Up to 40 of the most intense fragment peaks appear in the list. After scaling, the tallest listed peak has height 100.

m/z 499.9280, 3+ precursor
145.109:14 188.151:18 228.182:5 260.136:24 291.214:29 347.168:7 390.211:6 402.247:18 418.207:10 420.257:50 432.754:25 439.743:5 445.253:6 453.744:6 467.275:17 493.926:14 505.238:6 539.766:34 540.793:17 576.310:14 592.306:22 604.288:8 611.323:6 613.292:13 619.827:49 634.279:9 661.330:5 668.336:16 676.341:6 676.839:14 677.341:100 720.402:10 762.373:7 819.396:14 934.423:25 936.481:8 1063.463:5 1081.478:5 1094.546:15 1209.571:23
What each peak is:
ion	m/z
tag ion	145.109
b1	260.136
y1	291.214
b2	347.168
a3	390.211
y2-H2O	402.247
b3	418.207
y2	420.257
y5²⁺	432.754
int. K[iTRAQ4plex]GD	445.253
b6²⁺	453.744
precursor-H2O³⁺	493.926
b4	505.238
b8²⁺	539.766
y7²⁺	540.793
y8²⁺	576.310
y4	592.306
b9²⁺	604.288
y9²⁺	619.827
b5	634.279
Sequence: [iTRAQ4plex]-DSASEK[iTRAQ4plex]GDEK[iTRAQ4plex]
How sure: very high
Modifications: an iTRAQ 4-plex tag on the N-terminus, an iTRAQ 4-plex tag on K6 and an iTRAQ 4-plex tag on K10 | Chemical formula: C53[13C]9H104N15[15N]3O24 | Calculated monoisotopic mass: 1496.7684 Da | Precursor mass error: -4.1 ppm | Share of listed intensity explained: 53% | Bonds covered: 8 of 9 | Protein's organism: Mus musculus | Measured neutral mass: 1496.762 Da

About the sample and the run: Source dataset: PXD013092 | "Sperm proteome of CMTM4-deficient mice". Derived from Mus musculus. Sample conditions: material: sperm; itraq mix: Cmtm4 knockout and wild type. The proteins had been digested by trypsin. Note that the instrument was Q Exactive.